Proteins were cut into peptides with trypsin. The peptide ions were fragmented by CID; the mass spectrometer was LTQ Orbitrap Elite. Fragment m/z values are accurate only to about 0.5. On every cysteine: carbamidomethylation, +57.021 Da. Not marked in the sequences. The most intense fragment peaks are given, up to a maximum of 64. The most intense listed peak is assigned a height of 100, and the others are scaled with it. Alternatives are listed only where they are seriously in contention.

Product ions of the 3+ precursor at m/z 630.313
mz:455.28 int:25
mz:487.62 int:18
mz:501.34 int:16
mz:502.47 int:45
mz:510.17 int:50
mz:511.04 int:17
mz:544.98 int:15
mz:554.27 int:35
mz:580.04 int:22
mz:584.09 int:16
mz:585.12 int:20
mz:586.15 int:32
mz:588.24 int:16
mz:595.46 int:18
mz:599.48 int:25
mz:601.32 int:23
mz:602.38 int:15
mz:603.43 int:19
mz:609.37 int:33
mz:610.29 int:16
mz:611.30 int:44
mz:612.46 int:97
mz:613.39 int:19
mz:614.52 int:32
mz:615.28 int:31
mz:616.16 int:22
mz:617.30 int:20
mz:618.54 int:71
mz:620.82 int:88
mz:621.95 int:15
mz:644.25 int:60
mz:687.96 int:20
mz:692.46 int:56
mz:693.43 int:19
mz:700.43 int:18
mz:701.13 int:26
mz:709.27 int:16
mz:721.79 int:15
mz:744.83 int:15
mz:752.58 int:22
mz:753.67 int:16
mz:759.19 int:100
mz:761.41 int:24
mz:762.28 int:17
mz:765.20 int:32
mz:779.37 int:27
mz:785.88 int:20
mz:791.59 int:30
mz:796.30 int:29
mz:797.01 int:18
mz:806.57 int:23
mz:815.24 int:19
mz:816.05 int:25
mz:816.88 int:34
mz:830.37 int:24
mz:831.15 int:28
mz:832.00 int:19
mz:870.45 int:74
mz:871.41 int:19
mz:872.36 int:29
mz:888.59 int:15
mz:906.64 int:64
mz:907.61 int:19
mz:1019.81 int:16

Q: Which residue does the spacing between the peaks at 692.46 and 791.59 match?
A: Between the peaks lies a gap of 99.13, matching valine (V), for which the residue mass is 99.07.

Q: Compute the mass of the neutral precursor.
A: By the relation M = (m/z − 1.00728) × 3, M is 1887.917 Da.

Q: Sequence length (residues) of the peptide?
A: The peptide is 15 residues long.

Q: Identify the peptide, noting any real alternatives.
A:
1. QQEEEPEIDVW[+3.9949]ELLK (probable, 90%)

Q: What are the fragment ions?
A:
502.47	y4+
599.48	b10++
644.25	b5+
687.96	y11++
692.46	y5+
693.43	y5+ isotope
752.58	y12++
759.19	b12++
791.59	y6+
816.88	y13++
870.45	b7+
871.41	b7+ isotope
906.64	y7+
907.61	y7+ isotope

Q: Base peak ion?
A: The ion observed at m/z 759.19 is b12++. It represents the first 12 residues (QQEEEPEIDVWE), charge 2+.

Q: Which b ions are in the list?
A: b5, b7, b10 and b12.

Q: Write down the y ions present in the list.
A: y4, y5, y6, y7, y11, y12 and y13.

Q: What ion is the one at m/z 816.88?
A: m/z 816.88, ion y13++, the last 13 residues (EEEPEIDVWELLK), charge 2+.